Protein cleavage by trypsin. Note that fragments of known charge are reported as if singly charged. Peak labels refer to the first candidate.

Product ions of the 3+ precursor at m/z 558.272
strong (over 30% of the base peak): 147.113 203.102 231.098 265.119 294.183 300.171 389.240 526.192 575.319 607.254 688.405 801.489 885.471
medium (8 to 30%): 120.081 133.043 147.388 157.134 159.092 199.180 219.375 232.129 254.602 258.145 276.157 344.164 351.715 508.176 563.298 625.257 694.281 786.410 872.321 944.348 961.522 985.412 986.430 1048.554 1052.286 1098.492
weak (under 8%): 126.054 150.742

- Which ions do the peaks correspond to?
  imm C(cam) (133.043), y1 (147.113), imm W (159.092), y2-H2O (258.145), y2 (276.157), internal LW (300.171), y3 (389.240), b5-H2O (508.176), b5 (526.192), y4 (575.319), b6-H2O (607.254), b6 (625.257), y5 (688.405), b7-H2O (694.281), y6 (801.489), b8 (872.321), y7 (961.522), b9 (985.412), y8 (1048.554), b10 (1098.492)

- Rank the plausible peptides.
  AHDDSVSC[+57.0215]LLWLEK
Certainty: near certain

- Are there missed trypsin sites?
  Count: 0.

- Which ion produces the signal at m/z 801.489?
  Assignment for m/z 801.489: y6, i.e. the last 6 residues (LLWLEK), charge 1+.